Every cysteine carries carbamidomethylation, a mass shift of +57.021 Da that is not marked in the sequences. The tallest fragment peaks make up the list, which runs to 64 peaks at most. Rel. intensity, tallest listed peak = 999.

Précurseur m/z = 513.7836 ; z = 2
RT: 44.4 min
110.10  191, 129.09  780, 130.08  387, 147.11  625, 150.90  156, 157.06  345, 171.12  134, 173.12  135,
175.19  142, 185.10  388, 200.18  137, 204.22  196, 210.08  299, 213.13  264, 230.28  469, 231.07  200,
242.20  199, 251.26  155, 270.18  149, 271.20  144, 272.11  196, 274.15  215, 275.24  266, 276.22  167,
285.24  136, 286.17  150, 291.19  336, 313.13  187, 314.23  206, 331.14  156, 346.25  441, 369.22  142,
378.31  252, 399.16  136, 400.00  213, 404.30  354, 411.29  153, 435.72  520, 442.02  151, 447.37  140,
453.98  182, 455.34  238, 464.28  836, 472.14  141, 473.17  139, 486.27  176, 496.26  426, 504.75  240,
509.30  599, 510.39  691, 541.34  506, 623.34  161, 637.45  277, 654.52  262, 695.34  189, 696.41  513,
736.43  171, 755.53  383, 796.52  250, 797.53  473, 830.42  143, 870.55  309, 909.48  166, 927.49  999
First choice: VGDTLHLSGK
Assignment confidence: confident, 99%
Modifications: none
Error: +2.0 ppm
Backbone bonds with an ion: 9 of 9
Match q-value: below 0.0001
Measured neutral mass: 1025.553 Da
Order not fixed by the main ion series: none
Fragment matches: 110.10 imm. H; 129.09 a2; 147.11 y1; 157.06 b2; 204.22 y2; 272.11 b3; 274.15 y3-17; 291.19 y3; 378.31 y7^2+; 404.30 y4; 435.72 y8^2+; 464.28 y9^2+; 486.27 b5; 504.75 precursor-18^2+; 541.34 y5; 623.34 b6; 654.52 y6; 736.43 b7; 755.53 y7; 870.55 y8; 909.48 y9-18; 927.49 y9

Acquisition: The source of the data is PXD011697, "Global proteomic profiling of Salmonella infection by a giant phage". The sample analysed here came from Salmonella phage SPN3US. Conditions of this sample: material: cells; medium: M9CA medium with glucose. Proteolytic enzyme: trypsin. Data acquired on Orbitrap Fusion Lumos. Fragment m/z values are accurate only to about 0.5.